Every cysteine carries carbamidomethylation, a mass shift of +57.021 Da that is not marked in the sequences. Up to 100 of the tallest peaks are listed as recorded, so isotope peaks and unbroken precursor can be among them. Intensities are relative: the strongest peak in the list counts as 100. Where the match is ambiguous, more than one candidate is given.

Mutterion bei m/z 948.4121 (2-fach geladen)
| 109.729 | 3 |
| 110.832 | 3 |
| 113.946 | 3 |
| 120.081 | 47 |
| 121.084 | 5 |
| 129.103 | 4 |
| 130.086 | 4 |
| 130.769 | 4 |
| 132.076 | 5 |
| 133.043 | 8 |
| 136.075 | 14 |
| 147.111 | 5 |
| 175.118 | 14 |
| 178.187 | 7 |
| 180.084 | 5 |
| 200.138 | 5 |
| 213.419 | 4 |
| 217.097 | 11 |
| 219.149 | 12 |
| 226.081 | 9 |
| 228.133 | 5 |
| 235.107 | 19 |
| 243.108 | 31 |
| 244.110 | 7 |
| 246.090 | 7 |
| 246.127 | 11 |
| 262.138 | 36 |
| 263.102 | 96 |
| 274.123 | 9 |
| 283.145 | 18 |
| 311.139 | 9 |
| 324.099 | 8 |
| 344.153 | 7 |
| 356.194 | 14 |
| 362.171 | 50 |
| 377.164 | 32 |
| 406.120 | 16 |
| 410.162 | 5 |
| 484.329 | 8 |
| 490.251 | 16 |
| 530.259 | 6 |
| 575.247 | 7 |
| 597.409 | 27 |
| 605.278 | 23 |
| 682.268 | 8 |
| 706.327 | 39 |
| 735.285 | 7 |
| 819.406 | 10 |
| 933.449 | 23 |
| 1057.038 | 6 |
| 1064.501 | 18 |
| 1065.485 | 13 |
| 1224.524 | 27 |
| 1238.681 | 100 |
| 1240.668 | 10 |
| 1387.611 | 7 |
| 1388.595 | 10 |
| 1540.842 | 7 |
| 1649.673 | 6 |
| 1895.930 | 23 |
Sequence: FDVFYCMNITDIDDK
Match probability: 99%
Modifications: only the fixed ones; Formula: C84H122N18O28S2; Theoretical neutral mass: 1894.8117 Da; Precursor mass error: -1.1 ppm; Explained intensity: 57%; Bond coverage: 12 of 14; Order taken from the database: F1-D2, F4-Y5
Interpreted peaks: 120.08 imm(F), 121.08 imm(F) M+1, 129.10 y1-18, 130.09 y1-17, 133.04 imm(C(cam)), 136.08 imm(Y), 147.11 y1, 200.14 NI-28 internal, 228.13 NI internal, 235.11 a2, 246.09 MN internal, 262.14 y2, 263.10 b2, 283.15 FY-28 internal, 311.14 FY internal, 324.10 YC internal, 362.17 b3, 377.16 y3, 406.12 CMN internal, 490.25 y4, 605.28 y5, 706.33 y6, 819.41 y7, 933.45 y8, 1064.50 y9, 1224.52 y10

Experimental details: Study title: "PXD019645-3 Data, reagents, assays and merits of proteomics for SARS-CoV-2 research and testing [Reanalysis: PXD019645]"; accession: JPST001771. The sample: material: cells. Protease used: trypsin. The measurements were made on Orbitrap Fusion Lumos.